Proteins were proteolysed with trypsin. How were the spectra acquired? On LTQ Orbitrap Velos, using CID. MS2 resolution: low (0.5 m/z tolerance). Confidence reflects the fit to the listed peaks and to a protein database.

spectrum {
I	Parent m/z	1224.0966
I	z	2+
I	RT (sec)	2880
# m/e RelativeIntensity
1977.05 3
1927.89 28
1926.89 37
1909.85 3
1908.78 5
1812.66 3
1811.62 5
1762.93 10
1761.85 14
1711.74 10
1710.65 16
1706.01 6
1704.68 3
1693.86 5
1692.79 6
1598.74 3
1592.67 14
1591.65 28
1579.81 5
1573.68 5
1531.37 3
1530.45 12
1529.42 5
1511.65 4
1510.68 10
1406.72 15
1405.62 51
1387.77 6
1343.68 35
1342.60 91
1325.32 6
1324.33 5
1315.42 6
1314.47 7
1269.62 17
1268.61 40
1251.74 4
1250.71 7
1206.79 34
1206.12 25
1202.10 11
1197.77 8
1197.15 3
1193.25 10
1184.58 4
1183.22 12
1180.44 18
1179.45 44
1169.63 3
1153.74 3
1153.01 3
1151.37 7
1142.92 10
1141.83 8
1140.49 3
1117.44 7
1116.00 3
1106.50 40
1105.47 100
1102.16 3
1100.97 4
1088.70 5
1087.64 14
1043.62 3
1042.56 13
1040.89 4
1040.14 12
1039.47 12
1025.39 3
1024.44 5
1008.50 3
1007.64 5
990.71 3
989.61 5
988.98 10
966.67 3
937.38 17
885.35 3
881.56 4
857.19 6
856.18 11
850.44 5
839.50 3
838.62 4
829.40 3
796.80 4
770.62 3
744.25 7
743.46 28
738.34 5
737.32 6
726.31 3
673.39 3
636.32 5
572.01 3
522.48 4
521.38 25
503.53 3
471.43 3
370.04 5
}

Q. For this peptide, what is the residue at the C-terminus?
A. Lysine [K].

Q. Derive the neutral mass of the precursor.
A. Applying (m/z − 1.00728) × 2 yields 2446.179 Da.

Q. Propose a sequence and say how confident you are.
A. (+27.99)-NAGVTSQGLWHYPASITDTATTK
Confidence: 85%
Not ruled out: none in contention

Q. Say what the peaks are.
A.
ion	m/z
b4	370.04
y5	521.38
y5 13C	522.48
y6	636.32
b8-NH3	726.31
y7	737.32
b8	743.46
y8	850.44
b9 or b16²⁺	856.18
y16²⁺	881.56
y9	937.38
y18²⁺	988.98
b10-H2O	1024.44
y19²⁺	1039.47
b10	1042.56
b10 13C	1043.62
y11-H2O	1087.64
y11-H2O 13C	1088.70
y11	1105.47
y11 13C	1106.50
y22²⁺	1153.01
b11	1179.45
b11 13C	1180.44
y12-H2O	1250.71
y12-H2O 13C	1251.74
y12	1268.61
y12 13C	1269.62
b12	1342.60
b12 13C	1343.68
y13-H2O	1387.77
y13	1405.62
y13 13C	1406.72
b14	1510.68
b14 13C	1511.65
y14-H2O	1573.68
b15-H2O	1579.81
y14	1591.65
y14 13C	1592.67
b16-H2O	1692.79
b16	1710.65
b16 13C	1711.74
y16	1761.85
y16 13C	1762.93
b18-H2O	1908.78
b18	1926.89
b18 13C	1927.89
y18	1977.05

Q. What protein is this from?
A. Extracellular serine-rich protein (BN1708_008869, A0A0G4N8T0), residues 221 to 243 (shared; other genes: 3).